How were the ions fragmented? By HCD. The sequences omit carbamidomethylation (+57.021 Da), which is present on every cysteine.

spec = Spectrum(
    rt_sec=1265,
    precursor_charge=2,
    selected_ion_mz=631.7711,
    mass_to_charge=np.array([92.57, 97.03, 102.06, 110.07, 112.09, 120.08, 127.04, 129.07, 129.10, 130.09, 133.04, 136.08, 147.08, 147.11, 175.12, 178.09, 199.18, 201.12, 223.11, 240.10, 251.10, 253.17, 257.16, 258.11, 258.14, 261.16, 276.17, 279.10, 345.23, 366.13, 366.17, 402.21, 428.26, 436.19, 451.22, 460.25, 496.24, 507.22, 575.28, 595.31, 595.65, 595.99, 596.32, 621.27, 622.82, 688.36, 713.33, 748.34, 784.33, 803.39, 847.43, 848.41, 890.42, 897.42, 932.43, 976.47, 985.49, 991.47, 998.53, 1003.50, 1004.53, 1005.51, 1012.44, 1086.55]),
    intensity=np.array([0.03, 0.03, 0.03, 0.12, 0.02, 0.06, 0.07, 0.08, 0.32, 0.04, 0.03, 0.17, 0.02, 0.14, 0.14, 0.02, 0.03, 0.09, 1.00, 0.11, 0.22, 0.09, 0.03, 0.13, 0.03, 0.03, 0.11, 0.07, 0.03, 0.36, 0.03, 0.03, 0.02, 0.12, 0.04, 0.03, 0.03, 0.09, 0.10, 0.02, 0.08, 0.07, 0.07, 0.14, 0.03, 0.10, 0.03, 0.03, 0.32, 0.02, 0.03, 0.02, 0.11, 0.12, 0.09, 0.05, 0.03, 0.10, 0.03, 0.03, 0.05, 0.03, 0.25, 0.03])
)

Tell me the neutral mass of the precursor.
Result 1261.528 Da; calc: (m/z − 1.00728) × 2.

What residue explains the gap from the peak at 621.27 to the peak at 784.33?
Here the gap is 163.06, a match for tyrosine (Y) with its residue mass of 163.06.

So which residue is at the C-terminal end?
Lysine, symbol K.

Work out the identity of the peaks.
* 147.11 = y(1)+
* 436.19 = y(3)+
* 507.22 = y(4)+
* 621.27 = y(5)+
* 784.33 = y(6)+
* 897.42 = y(7)+
* 1012.44 = y(8)+
* 251.10 = b(2)+
* 366.13 = b(3)+
* 129.10 = y(1)-H2O+
* 130.09 = y(1)-NH3+
* 258.14 = y(2)-H2O+
* 223.11 = a(2)+
* 279.10 = internal YD
* 102.06 = imm E
* 133.04 = imm C(cam)
* 136.08 = imm Y

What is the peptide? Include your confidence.
SYDIYNACEK (confidence 99%)